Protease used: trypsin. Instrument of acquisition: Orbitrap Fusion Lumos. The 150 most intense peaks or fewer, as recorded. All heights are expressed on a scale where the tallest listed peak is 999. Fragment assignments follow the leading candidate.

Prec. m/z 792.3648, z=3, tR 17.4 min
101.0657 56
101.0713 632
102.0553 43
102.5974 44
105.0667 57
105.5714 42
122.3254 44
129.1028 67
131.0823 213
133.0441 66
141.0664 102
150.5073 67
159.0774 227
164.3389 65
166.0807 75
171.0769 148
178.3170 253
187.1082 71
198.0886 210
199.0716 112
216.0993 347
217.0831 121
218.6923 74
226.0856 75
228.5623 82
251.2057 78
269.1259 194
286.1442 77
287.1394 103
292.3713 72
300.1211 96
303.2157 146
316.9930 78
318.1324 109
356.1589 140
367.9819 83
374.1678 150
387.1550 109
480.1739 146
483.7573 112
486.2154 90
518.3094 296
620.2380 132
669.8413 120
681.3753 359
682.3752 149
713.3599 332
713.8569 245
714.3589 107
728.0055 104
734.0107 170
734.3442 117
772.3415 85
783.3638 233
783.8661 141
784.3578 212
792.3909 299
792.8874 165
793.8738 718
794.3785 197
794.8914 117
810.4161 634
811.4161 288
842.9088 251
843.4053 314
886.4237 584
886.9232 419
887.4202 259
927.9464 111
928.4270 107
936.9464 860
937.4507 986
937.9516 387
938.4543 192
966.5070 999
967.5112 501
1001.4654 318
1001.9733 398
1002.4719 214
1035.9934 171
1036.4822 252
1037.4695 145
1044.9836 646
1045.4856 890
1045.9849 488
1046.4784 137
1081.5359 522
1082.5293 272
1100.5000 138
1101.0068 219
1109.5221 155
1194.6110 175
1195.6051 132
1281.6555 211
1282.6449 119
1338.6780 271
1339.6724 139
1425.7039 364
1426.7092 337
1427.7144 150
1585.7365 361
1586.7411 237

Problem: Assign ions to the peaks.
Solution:
303.2157: y2
518.3094: y4
681.3753: y5
810.4161: y6
966.5070: y8
483.7573: y8^2+
1081.5359: y9
1194.6110: y10
1281.6555: y11
1338.6780: y12
669.8413: y12^2+
1425.7039: y13
713.3599: y13^2+
1585.7365: y14
842.9088: y15^2+
886.4237: y16^2+
936.9464: y17^2+
1001.4654: y18^2+
1044.9836: y19^2+
159.0774: b2
287.1394: b3
374.1678: b4
129.1028: y1-18
927.9464: y17-18^2+
928.4270: y17-17^2+
1035.9934: y19-18^2+
1036.4822: y19-17^2+
1100.5000: y20-17^2+
141.0664: b2-18
269.1259: b3-18
356.1589: b4-18
131.0823: a2
187.1082: internal SV
198.0886: internal SQ-18
199.0716: internal SE-18
216.0993: internal SQ
217.0831: internal SE
286.1442: internal LDG
300.1211: internal SET-18
318.1324: internal SET
101.0713: imm. Q
102.0553: imm. E
133.0441: imm. C(cam)
682.3752: y5 isotope
713.8569: y13^2+ isotope
714.3589: y13^2+ 2nd isotope
811.4161: y6 isotope
843.4053: y15^2+ isotope
886.9232: y16^2+ isotope
887.4202: y16^2+ 2nd isotope
937.4507: y17^2+ isotope
937.9516: y17^2+ 2nd isotope
938.4543: y17^2+ 3rd isotope
967.5112: y8 isotope
1001.9733: y18^2+ isotope
1002.4719: y18^2+ 2nd isotope
1045.4856: y19^2+ isotope
1045.9849: y19^2+ 2nd isotope
1046.4784: y19^2+ 3rd isotope
1101.0068: y20-17^2+ isotope
1195.6051: y10 isotope
1339.6724: y12 isotope
1426.7092: y13 isotope
1427.7144: y13 2nd isotope
1586.7411: y14 isotope

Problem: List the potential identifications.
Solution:
1) ASQSETSVC(cam)SGSLDGVEYSQRK (confident, 99%)

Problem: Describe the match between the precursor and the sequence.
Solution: Calculated m/z: 792.3642; error: +0.8 ppm.

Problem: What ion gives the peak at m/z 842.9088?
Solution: m/z 842.9088 is assigned as y15^2+, that is, the last 15 residues (VCSGSLDGVEYSQRK), charge 2+.

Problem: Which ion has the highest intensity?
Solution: At m/z 966.5070: y8, corresponding to the last 8 residues (GVEYSQRK), charge 1+.